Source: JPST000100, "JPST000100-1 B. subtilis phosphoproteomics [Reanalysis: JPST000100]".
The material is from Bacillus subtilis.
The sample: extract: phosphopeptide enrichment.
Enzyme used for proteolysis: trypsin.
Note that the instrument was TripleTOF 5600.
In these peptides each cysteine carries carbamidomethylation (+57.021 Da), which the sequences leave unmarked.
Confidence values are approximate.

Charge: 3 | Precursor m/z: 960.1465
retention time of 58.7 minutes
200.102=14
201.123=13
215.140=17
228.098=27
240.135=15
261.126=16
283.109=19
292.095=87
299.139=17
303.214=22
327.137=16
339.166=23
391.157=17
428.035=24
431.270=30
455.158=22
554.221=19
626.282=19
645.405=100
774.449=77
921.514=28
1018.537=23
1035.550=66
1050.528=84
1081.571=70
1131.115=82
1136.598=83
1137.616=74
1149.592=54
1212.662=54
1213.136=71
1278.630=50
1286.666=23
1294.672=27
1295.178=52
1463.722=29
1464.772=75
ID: SGM[Oxidation]YYVNQRWLGGTLTNFETIQKR - confident, 99%
Modified residues: oxidation on M3
Molecular formula: C128H196N36O38S
Calculated monoisotopic mass: 2877.4232 Da
Mass error: -1.9 ppm
Cleavages seen: 12 of 23
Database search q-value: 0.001
Protein match: Small ribosomal subunit protein uS2 (rpsB, P21464)
Protein positions: 87-110
Taxon: Bacillus subtilis
Measured neutral mass: 2877.418 Da
Peak assignments:
215.140 int TL
228.098 b3-CH4SO
292.095 b3
303.214 y2
431.270 y3
455.158 b4
554.221 b5-CH4SO
645.405 y5
774.449 y6
921.514 y7
1018.537 y8-NH3
1035.550 y8
1081.571 y18(2+)
1131.115 y19(2+)
1136.598 y9
1212.662 y20(2+)
1464.772 y13